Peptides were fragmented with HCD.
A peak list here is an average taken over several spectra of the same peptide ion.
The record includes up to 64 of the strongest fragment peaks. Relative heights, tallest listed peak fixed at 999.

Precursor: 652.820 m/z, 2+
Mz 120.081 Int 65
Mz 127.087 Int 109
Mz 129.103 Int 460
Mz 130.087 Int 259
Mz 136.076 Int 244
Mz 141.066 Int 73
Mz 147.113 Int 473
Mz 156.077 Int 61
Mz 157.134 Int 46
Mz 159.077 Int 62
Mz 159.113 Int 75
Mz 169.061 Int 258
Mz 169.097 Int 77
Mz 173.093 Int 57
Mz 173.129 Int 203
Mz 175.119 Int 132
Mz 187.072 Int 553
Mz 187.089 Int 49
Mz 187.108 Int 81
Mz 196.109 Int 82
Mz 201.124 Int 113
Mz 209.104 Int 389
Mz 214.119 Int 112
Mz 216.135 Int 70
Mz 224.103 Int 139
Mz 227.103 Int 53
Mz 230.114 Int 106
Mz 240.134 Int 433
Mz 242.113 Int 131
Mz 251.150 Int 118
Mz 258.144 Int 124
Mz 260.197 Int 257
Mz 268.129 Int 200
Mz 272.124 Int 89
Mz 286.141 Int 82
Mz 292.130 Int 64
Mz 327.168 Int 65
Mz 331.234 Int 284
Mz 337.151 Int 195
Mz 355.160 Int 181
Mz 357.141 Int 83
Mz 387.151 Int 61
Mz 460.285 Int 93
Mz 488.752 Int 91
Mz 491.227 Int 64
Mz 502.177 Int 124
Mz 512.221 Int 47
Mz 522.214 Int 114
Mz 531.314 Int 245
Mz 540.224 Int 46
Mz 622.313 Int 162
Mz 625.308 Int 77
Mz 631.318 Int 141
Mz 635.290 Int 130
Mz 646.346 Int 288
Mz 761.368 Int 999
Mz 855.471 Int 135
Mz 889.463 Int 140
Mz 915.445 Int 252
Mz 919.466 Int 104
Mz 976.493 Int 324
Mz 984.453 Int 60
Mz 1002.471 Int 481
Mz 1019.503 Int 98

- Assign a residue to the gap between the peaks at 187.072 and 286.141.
  That is a gap of 99.069, so it matches valine (V) (residue mass 99.068).

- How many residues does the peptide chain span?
  12 residues.

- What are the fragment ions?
  147.113 [y1] | 260.197 [y2] | 331.234 [y3] | 531.314 [y5] | 646.346 [y6] | 761.368 [y7] | 889.463 [y8] | 1019.503 [y9] | 187.072 [b2] | 286.141 [b3] | 129.103 [y1-H2O] | 130.087 [y1-NH3] | 1002.471 [y9-NH3] | 169.061 [b2-H2O] | 268.129 [b3-H2O] | 159.077 [a2] | 258.144 [a3] | 230.114 [int. VS(carb)] | 272.124 [int. AEA] | 387.151 [int. DAEA]

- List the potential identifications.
  EGVS(carb)KDDAEALK, 99%

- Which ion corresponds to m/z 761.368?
  Peak at m/z 761.368, assigned y7: the last 7 residues (DDAEALK), charge 1+.